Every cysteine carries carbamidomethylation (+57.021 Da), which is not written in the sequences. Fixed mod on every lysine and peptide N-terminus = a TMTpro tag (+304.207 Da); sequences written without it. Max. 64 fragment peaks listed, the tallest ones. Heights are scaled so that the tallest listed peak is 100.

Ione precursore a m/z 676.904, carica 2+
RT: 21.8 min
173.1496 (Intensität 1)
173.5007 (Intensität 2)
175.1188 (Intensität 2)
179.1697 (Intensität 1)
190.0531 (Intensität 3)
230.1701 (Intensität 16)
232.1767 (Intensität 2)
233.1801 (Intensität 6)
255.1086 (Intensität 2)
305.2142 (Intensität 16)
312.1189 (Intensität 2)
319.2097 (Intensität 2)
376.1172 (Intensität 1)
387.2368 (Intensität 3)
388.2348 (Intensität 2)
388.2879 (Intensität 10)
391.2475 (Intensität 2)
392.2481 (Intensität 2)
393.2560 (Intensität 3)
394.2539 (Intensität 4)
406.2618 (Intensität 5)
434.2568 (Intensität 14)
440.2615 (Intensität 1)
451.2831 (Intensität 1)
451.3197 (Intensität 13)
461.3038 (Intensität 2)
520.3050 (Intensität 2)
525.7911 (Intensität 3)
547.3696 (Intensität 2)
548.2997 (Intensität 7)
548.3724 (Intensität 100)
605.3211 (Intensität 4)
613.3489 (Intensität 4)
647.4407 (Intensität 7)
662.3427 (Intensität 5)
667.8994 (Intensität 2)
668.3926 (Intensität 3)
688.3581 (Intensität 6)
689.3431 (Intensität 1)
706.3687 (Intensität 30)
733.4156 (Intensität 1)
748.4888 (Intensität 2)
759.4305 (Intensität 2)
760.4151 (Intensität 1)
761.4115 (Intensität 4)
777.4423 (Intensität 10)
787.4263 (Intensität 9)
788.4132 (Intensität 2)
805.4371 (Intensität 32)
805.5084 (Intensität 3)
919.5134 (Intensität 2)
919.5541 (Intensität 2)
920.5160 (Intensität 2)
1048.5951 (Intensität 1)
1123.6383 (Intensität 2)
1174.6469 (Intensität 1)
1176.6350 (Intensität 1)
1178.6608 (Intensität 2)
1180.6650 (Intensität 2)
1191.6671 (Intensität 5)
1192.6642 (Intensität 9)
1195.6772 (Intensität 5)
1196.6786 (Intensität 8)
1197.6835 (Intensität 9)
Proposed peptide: ENGTVPK (99%)
Modifications: only the fixed ones; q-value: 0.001
Annotation: y1 451.3197, y2 548.3724, y3 647.4407, y4 748.4888, y5 805.5084, y6 919.5541, b1 434.2568, b2 548.2997, b3 605.3211, b4 706.3687, b5 805.4371, y5-H2O 2+ 394.2539, b4-H2O 688.3581, b4-NH3 689.3431, b5-H2O 787.4263, b5-NH3 788.4132, a1 406.2618, a2 520.3050, a5 777.4423, precursor-H2O 2+ 667.8994, precursor-NH3 2+ 668.3926, tag ion 305.2142

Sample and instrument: The sample was taken from Rattus norvegicus. Conditions of this sample: material: whole brain. Enzyme used for proteolysis: trypsin. The measurements used Orbitrap Fusion as the mass spectrometer and HCD for fragmentation.